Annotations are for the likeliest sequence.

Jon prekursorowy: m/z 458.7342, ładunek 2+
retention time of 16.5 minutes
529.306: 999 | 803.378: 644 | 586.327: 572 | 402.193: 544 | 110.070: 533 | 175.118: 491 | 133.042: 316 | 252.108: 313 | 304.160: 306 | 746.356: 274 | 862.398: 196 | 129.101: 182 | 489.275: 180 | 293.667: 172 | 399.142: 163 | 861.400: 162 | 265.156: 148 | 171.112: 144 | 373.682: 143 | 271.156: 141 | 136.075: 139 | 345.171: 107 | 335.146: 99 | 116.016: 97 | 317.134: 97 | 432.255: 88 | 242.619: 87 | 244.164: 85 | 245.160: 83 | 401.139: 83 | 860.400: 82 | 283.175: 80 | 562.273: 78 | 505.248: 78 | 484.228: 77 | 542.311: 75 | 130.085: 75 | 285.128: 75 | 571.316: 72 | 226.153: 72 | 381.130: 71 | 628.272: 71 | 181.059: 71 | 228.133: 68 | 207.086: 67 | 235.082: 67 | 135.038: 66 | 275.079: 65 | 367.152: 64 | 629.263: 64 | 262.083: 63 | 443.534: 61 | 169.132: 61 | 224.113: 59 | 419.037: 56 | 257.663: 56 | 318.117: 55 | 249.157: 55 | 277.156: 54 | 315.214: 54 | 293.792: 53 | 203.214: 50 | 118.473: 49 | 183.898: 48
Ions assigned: 175.118 -> y1 +R | 304.160 -> y2 +E | 432.255 -> y3 +K | 529.306 -> y4 +P | 265.156 -> y4++ | 345.171 -> y5++ +C[+57.0215] | 746.356 -> y6 +G | 373.682 -> y6++ | 803.378 -> y7 +G | 402.193 -> y7++ | 171.112 -> b2 +LG | 228.133 -> b3 +G | 226.153 -> PK internal | 275.079 -> GGC[+57.0215] internal | 133.042 -> immonium C(cam)
Top hit: LGGC[+57.0215]PKER
Probability correct: 99%
PTMs: carbamidomethylation on C4
Molecular formula: C37H65N13O12S
Precursor mass error: -6.3 ppm
Matched intensity: 45%
Cleavages seen: 7 of 7
Source protein: Glutathione S-transferase class-mu 26 kDa isozyme (P08515)
Protein positions: 82-89
Protein's organism: Schistosoma japonicum
Neutral mass: 915.454 Da
Order not fixed by the main ion series: none

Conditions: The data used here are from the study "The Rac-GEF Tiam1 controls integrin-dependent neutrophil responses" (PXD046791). Species of origin: Mus musculus. Recorded for this sample: material: neutrophils; treatment: fMLP; bait GST-Rac1-G15A; extract: GST-Rac1-G15A pull-down, high-pH reversed-phase fractions. The proteins were cleaved with trypsin. These are HCD spectra acquired on Orbitrap Fusion Lumos.